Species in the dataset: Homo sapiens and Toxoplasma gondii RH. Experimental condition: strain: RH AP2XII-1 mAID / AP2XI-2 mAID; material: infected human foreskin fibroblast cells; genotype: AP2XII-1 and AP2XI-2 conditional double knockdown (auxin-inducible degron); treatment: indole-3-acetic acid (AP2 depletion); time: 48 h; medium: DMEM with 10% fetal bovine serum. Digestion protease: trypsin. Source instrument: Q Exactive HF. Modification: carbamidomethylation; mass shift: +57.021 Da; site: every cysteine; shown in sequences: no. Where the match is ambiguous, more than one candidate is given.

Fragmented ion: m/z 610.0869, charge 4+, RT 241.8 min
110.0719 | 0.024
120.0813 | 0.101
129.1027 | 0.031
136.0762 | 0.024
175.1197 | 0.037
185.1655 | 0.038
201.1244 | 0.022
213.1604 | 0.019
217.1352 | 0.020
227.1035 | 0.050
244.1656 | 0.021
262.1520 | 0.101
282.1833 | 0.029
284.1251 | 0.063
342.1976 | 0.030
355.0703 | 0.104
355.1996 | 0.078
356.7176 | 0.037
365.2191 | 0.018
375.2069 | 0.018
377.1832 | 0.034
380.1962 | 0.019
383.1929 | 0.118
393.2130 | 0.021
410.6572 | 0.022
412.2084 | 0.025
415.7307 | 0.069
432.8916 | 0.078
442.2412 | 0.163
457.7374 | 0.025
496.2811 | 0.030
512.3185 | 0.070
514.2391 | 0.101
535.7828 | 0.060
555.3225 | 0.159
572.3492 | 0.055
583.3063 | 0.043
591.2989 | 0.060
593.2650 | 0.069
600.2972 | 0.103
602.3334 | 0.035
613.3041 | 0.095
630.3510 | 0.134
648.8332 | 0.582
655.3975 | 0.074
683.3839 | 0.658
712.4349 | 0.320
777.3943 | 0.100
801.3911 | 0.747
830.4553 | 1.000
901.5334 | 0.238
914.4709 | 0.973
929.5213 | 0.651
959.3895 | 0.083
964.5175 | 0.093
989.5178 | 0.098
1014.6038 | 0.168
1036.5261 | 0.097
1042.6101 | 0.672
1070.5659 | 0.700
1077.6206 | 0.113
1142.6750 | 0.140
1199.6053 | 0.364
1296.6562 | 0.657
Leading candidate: RVGEIQFVLVPEGVLSTVHDSR (prob. 99%)
PTMs: none
Elemental formula: C108H177N31O33
Mass error: +2.5 ppm
Intensity explained: 81%
Bonds covered: 16 of 21
Neutral mass: 2436.318 Da
Stretches of unproven order: R1-E4, G13-V14, S16-T17
Marked peaks:
110.0719 | 0.024 immonium H
120.0813 | 0.101 immonium F
129.1027 | 0.031 n/a
136.0762 | 0.024 n/a
175.1197 | 0.037 y1
185.1655 | 0.038 internal VL-CO
201.1244 | 0.022 internal LS
213.1604 | 0.019 internal VL
217.1352 | 0.020 n/a
227.1035 | 0.050 internal PE
244.1656 | 0.021 n/a
262.1520 | 0.101 y2
282.1833 | 0.029 n/a
284.1251 | 0.063 internal PEG
342.1976 | 0.030 b6^2
355.0703 | 0.104 n/a
355.1996 | 0.078 n/a
356.7176 | 0.037 n/a
365.2191 | 0.018 n/a
375.2069 | 0.018 internal QFV
377.1832 | 0.034 y3
380.1962 | 0.019 n/a
383.1929 | 0.118 internal VPEG
393.2130 | 0.021 n/a
410.6572 | 0.022 n/a
412.2084 | 0.025 n/a
415.7307 | 0.069 b7^2
432.8916 | 0.078 y12^3
442.2412 | 0.163 b4
457.7374 | 0.025 y8^2
496.2811 | 0.030 internal PEGVL
512.3185 | 0.070 n/a
514.2391 | 0.101 y4
535.7828 | 0.060 y10^2
555.3225 | 0.159 b5
572.3492 | 0.055 n/a
583.3063 | 0.043 internal PEGVLS
591.2989 | 0.060 y11-H2O^2
593.2650 | 0.069 n/a
600.2972 | 0.103 y11^2
602.3334 | 0.035 n/a
613.3041 | 0.095 y5
630.3510 | 0.134 n/a
648.8332 | 0.582 y12^2
655.3975 | 0.074 n/a
683.3839 | 0.658 b6
712.4349 | 0.320 n/a
777.3943 | 0.100 n/a
801.3911 | 0.747 y7
830.4553 | 1.000 b7
901.5334 | 0.238 a8
914.4709 | 0.973 y8
929.5213 | 0.651 b8
959.3895 | 0.083 n/a
964.5175 | 0.093 n/a
989.5178 | 0.098 n/a
1014.6038 | 0.168 n/a
1036.5261 | 0.097 n/a
1042.6101 | 0.672 b9
1070.5659 | 0.700 y10
1077.6206 | 0.113 n/a
1142.6750 | 0.140 n/a
1199.6053 | 0.364 y11
1296.6562 | 0.657 y12